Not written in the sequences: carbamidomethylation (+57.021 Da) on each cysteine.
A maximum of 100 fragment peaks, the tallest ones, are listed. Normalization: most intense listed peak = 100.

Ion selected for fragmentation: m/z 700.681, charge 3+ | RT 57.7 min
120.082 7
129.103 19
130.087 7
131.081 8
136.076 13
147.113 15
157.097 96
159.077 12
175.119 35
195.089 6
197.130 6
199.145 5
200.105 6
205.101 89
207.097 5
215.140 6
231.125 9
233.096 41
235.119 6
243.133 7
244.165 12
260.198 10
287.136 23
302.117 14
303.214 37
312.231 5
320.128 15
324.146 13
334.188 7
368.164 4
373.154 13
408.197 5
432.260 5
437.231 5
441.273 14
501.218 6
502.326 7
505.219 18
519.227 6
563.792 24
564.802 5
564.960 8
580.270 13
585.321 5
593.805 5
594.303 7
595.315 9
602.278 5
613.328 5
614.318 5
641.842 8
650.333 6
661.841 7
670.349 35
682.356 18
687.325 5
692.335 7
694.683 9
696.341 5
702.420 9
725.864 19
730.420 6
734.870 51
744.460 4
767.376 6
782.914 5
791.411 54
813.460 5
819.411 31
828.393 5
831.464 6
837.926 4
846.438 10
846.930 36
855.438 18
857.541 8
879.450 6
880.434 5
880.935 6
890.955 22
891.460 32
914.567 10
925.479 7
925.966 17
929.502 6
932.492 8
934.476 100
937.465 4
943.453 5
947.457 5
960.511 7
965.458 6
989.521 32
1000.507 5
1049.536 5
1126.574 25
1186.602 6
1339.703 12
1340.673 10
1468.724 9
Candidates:
#1 TMSAQIEGGVHGLHSYEKR, probability 99%
Mods: none; Bond coverage: 17 of 18; Protein: Inosine-5'-monophosphate dehydrogenase 1 (IMPDH1, P20839); Residues: 494-512; Protein's organism: Homo sapiens; Precursor neutral mass: 2099.021 Da
Fragment annotation:
129.103	internal GV-28
131.081	internal SA-28
136.076	immonium Y
157.097	internal GV
159.077	internal SA
175.119	y1
195.089	internal HG
200.105	internal AQ
205.101	a2
215.140	internal IE-28
233.096	b2
243.133	internal IE
287.136	internal SAQ
302.117	b3-18
303.214	y2
320.128	b3
373.154	b4-18
432.260	y3
501.218	b5-18
519.227	b5
563.792	y9^2
595.315	y4
613.328	y10^2
641.842	y11^2
661.841	y12-17^2
670.349	y12^2
682.356	y5
694.683	precursor-18^3
725.864	y13-18^2
734.870	y13^2
791.411	y14^2
819.411	y6
846.438	y15-18^2
846.930	y15-17^2
855.438	y15^2
890.955	y16^2
891.460	y16^2 iso1
925.479	y17-18^2
925.966	y17-17^2
932.492	y7
934.476	y17^2
989.521	y8
1126.574	y9
1339.703	y12
1468.724	y13

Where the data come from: Sample organism: Homo sapiens. Sample details: run type: fraction series; strain: HEK293; material: cells; dose: 250 µg peptide; fraction: 06. Digestion of the proteins employed trypsin. Precursor fragmentation: HCD.